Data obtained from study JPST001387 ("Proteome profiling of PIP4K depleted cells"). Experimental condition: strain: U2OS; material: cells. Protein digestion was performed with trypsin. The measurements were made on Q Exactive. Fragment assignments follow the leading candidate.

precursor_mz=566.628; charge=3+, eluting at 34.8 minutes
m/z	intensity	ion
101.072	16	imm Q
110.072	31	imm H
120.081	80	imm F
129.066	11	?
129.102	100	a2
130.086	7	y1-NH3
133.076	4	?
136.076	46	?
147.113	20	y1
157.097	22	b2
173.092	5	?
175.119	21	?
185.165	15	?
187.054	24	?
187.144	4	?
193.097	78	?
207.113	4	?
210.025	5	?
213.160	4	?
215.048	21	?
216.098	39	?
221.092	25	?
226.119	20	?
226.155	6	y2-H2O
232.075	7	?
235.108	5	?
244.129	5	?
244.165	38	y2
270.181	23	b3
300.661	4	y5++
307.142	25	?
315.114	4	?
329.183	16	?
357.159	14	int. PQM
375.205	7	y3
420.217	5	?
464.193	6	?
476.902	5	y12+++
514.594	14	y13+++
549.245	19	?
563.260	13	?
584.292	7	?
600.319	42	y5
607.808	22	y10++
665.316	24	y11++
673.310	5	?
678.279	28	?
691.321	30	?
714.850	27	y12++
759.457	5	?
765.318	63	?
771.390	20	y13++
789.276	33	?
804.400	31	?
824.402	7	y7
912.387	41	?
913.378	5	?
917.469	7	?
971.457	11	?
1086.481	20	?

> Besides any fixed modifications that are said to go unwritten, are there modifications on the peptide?
Nope.

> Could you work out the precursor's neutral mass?
1696.862 Da, the result of (m/z minus 1.00728) times 3.

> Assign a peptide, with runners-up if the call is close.
GVIVDKDFSHPQMPK
Confidence in the match: near certain
Other contenders: -